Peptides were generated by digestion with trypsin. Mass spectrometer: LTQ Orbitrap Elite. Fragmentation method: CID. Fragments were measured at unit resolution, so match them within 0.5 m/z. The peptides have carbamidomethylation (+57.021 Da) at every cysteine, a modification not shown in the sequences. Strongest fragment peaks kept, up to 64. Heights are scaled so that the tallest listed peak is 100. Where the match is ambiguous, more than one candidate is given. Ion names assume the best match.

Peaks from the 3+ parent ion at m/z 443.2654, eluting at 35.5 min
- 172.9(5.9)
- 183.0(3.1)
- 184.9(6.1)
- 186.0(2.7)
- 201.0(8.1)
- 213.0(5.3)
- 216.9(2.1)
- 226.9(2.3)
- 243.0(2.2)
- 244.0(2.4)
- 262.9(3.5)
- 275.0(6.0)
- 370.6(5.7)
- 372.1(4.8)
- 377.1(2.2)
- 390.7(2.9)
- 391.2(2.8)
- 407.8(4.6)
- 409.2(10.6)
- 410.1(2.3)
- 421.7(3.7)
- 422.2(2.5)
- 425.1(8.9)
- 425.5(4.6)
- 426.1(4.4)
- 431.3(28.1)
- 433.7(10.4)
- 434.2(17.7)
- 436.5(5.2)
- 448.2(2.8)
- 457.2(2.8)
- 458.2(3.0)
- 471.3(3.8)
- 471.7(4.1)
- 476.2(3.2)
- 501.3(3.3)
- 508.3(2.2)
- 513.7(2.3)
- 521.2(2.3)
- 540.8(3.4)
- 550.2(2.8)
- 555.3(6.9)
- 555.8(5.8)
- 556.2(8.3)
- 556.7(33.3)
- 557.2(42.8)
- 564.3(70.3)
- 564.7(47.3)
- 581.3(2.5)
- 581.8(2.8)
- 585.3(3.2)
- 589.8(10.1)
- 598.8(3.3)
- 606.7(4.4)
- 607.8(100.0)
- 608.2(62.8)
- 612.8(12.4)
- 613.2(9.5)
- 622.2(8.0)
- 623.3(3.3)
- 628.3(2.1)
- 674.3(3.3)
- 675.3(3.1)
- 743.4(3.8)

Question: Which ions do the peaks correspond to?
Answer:
b2: 201.0
y4: 501.3
y10++: 564.3
b6: 585.3
y11++: 607.8
y5-NH3: 613.2
y6: 743.4

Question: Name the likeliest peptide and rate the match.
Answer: ISSVVVLEPEKK
Probability: 0.99
Runners-up: -

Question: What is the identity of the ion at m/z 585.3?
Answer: Ion: b6. m/z: 585.3. Corresponds to the first 6 residues (ISSVVV), charge 1+.